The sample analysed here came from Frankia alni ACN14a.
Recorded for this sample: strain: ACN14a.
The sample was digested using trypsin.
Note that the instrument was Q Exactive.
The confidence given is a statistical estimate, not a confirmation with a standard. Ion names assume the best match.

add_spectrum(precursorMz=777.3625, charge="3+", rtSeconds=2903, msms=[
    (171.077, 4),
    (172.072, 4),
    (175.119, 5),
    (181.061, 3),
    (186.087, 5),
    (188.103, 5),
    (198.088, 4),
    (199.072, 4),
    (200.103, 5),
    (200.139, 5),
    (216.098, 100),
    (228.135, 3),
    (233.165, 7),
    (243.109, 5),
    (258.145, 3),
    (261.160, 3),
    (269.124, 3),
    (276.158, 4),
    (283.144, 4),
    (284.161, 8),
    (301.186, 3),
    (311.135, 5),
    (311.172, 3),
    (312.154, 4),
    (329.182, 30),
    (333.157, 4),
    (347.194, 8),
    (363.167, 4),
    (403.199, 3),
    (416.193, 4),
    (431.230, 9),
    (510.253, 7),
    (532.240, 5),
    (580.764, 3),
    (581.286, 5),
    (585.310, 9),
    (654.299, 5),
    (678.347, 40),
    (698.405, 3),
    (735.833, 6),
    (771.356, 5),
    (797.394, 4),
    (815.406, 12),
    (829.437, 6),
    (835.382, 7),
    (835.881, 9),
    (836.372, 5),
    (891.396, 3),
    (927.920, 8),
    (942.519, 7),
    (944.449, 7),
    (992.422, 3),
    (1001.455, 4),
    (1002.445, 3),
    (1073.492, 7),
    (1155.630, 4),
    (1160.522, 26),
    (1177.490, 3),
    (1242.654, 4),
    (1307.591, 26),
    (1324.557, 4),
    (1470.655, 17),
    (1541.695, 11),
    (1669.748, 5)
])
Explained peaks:
276.158  y(2)
347.194  y(3)
510.253  y(4)
678.347  y(6)
815.406  y(7)
944.449  y(8)
1073.492  y(9)
1160.522  y(10)
580.764  y(10) 2+
1307.591  y(11)
654.299  y(11) 2+
1470.655  y(12)
735.833  y(12) 2+
1541.695  y(13)
771.356  y(13) 2+
1669.748  y(15)
835.382  y(15) 2+
927.920  y(17) 2+
1001.455  y(18) 2+
216.098  b(2)
329.182  b(3)
258.145  y(2)-H2O
797.394  y(7)-H2O
198.088  b(2)-H2O
199.072  b(2)-NH3
311.172  b(3)-H2O
312.154  b(3)-NH3
188.103  a(2)
301.186  a(3)
186.087  GQ internal
200.103  GAA internal
200.139  NL-CO internal
228.135  NL internal
233.165  LF-CO internal
243.109  GQG internal
261.160  LF internal
333.157  FGQ internal
363.167  GAAY internal
403.199  PAYA internal
532.240  PAYAE internal
835.881  y(15) 2+ iso1
Interpretation: TNLFGQGAAYFSEEHPAYAEK
Match probability: 0.99
PTMs: none; Matched intensity: 79%; Bond coverage: 15 of 20; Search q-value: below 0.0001; Source protein: 3-ketoacyl-acyl carrier protein oxidoreductase (Partial match) (FRAAL3642, Q0RJM7); Position in protein: 309-329; Species: Frankia alni; Neutral mass: 2329.066 Da; Order not shown by the fragments: T1-N2, G5-Q6, G7-A8, P16-A17, E20-K21